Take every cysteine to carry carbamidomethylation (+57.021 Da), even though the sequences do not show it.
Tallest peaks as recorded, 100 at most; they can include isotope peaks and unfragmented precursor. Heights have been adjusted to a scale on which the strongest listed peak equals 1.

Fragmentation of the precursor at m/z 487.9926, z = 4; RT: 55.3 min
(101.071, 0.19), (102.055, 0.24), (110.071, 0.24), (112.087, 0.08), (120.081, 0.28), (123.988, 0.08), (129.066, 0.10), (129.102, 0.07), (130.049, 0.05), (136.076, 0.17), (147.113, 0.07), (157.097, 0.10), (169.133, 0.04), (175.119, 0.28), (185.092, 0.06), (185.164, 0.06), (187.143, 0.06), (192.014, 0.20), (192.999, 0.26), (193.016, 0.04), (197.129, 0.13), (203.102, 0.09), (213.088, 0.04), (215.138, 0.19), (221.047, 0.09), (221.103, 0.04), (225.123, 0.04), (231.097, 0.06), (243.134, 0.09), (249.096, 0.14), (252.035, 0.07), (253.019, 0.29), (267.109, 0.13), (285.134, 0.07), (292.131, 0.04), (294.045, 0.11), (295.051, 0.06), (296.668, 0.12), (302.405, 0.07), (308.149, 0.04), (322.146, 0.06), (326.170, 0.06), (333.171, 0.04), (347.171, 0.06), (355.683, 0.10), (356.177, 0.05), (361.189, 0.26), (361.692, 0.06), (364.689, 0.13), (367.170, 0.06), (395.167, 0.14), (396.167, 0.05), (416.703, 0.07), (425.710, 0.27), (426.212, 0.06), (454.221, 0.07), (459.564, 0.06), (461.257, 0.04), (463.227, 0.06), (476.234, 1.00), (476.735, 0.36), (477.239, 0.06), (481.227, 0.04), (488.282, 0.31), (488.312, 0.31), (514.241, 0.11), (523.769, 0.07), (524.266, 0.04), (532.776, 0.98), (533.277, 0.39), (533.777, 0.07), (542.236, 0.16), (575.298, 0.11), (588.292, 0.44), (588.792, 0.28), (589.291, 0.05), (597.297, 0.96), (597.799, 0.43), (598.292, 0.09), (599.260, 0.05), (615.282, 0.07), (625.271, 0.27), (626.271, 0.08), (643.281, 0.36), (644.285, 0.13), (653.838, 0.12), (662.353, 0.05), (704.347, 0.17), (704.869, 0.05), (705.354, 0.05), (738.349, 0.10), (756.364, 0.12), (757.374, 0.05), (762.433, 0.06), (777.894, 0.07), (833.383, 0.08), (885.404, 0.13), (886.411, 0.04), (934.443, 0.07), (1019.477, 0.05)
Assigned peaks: 175.119 [y1 +R] | 296.668 [y4 2+ +NFR] | 361.189 [y5 2+ +E] | 425.710 [y6 2+ +E] | 476.234 [y7 2+ +T] | 532.776 [y8 2+ +L] | 597.297 [y9 2+ +E] | 653.838 [y10 2+ +I] | 777.894 [y12 2+ +FT] | 129.066 [b2 +GA] | 395.167 [b4 +EH] | 542.236 [b5 +F] | 643.281 [b6 +T] | 322.146 [b6 2+] | 756.364 [b7 +I] | 885.404 [b8 +E] | 461.257 [y3-NH3] | 575.298 [y4-NH3] | 833.383 [y6-NH3] | 416.703 [y6-H2O 2+] | 934.443 [y7-NH3] | 523.769 [y8-H2O 2+] | 588.292 [y9-H2O 2+] | 625.271 [b6-H2O] | 738.349 [b7-H2O] | 101.071 [a2] | 367.170 [a4] | 514.241 [a5] | 615.282 [a6] | 187.143 [internal-TI-CO] | 197.129 [internal-TI-H2O] | 203.102 [internal-TE-CO] | 213.088 [internal-TE-H2O] | 215.138 [internal-TI] | 225.123 [internal-IE-H2O] | 231.097 [internal-TE] | 243.134 [internal-IE] | 249.096 [internal-EH-H2O] | 267.109 [internal-EH] | 285.134 [internal-HF] | 102.055 [Imm-E] | 110.071 [Imm-H] | 112.087 [Imm-R-NH3] | 120.081 [Imm-F] | 361.692 [y5 2+ iso1] | 396.167 [b4 iso1] | 426.212 [y6 2+ iso1] | 476.735 [y7 2+ iso1] | 477.239 [y7 2+ iso2] | 524.266 [y8-H2O 2+ iso1] | 533.277 [y8 2+ iso1] | 533.777 [y8 2+ iso2] | 588.792 [y9-H2O 2+ iso1] | 589.291 [y9-H2O 2+ iso2] | 597.799 [y9 2+ iso1] | 598.292 [y9 2+ iso2] | 626.271 [b6-H2O iso1] | 644.285 [b6 iso1] | 757.374 [b7 iso1] | 886.411 [b8 iso1]
ID: GAEHFTIELTEENFRR (confidence 99%)
PTMs: none
Error: -1.3 ppm
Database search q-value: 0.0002
Observed mass: 1947.941 Da
Order not fixed by the main ion series: G1-A2, E3-H4, N13-R15

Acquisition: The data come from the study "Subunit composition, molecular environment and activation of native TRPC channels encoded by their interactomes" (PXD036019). Species listed for the study: Mus musculus and Rattus norvegicus. Sample details: material: brain plasma membrane-enriched fraction; genotype: TRPC1 knockout; treatment: affinity purification with anti-TRPC1 antibodies (1A+1B); extract: solubilised in ComplexioLyte CL-91. The proteins underwent trypsin digestion.